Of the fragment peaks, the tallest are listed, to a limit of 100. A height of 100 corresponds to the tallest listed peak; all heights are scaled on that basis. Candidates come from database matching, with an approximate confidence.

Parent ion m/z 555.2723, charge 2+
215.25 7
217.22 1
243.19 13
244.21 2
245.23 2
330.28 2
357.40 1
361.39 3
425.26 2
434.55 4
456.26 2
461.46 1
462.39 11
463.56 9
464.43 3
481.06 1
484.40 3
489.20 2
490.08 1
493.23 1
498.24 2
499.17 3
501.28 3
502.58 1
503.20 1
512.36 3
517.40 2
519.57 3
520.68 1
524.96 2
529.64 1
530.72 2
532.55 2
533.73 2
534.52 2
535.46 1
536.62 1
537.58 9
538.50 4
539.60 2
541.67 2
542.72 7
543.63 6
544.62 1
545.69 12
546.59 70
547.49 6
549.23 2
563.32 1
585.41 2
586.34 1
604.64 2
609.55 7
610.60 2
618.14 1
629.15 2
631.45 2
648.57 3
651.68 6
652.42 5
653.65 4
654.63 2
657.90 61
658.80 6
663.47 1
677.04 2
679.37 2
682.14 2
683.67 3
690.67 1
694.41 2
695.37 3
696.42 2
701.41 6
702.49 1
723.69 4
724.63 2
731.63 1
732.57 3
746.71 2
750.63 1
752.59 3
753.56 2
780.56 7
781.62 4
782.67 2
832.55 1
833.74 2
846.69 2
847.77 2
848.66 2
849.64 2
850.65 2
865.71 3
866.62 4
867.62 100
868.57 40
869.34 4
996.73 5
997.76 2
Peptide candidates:
#1 IESGNFTWR - very high, 99%
Chemical formula: C50H72N14O15; Theoretical neutral mass: 1108.5302 Da; Share of listed intensity explained: 52%; Cleavages seen: 6 of 8; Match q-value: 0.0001; Order taken from the database: G4-N5, W8-R9
Annotation:
215.25: a(2)+
243.19: b(2)+
330.28: b(3)+
361.39: y(2)+
462.39: y(3)+
484.40: b(5)-NH3+
501.28: b(5)+
546.59: prec-H2O++
609.55: y(4)+
610.60: y(4)+ M+1
631.45: b(6)-NH3+
648.57: b(6)+
732.57: b(7)-NH3+
780.56: y(6)+
781.62: y(6)+ M+1
850.65: y(7)-NH3+
867.62: y(7)+
868.57: y(7)+ M+1
996.73: y(8)+
997.76: y(8)+ M+1

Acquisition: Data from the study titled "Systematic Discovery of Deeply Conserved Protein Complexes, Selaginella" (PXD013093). Species sampled: Selaginella moellendorffii. Conditions of this sample: run type: fraction series; material: green tissue; extract: native protein extract, size exclusion chromatography; fraction: SEC fraction 20. The proteins were cleaved with trypsin. The spectra were recorded on Orbitrap Fusion Lumos. Fragment m/z values are accurate only to about 0.5.